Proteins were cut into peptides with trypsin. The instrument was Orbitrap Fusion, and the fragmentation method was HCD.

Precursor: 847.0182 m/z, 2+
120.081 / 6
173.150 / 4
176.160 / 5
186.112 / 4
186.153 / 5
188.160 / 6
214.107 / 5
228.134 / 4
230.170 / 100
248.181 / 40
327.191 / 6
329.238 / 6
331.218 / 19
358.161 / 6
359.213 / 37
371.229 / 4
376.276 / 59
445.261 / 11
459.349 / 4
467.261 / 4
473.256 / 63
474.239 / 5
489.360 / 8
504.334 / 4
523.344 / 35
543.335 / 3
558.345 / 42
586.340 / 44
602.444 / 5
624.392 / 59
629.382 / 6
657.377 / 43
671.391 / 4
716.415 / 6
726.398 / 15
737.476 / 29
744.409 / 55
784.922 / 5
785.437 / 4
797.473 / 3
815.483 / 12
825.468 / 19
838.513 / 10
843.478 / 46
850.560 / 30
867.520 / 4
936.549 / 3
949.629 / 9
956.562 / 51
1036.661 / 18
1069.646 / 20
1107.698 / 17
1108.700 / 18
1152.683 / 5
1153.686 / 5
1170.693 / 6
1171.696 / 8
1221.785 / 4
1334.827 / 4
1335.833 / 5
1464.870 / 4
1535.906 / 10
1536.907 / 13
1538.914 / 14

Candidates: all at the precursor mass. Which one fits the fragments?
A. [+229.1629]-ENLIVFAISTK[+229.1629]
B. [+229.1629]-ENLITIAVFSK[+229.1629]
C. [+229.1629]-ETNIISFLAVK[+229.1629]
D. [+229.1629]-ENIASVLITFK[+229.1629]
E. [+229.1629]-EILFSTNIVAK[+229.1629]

Option D.

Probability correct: 99%
Ion assignments:
  120.08 imm F
  228.13 NI internal
  230.17 whole tag
  331.22 a1
  359.21 b1
  371.23 IASV internal
  376.28 y1
  445.26 a2
  473.26 b2
  523.34 y2
  558.35 a3
  586.34 b3
  624.39 y3
  629.38 a4
  657.38 b4
  716.42 a5
  726.40 b5-H2O
  737.48 y4
  744.41 b5
  815.48 a6
  825.47 b6-H2O
  838.51 p-NH3++
  843.48 b6
  850.56 y5
  949.63 y6
  956.56 b7
  1036.66 y7
  1069.65 b8
  1107.70 y8
  1108.70 y8 13C
  1152.68 b9-H2O
  1153.69 b9-H2O 13C
  1170.69 b9
  1171.70 b9 13C
  1334.83 y10
  1335.83 y10 13C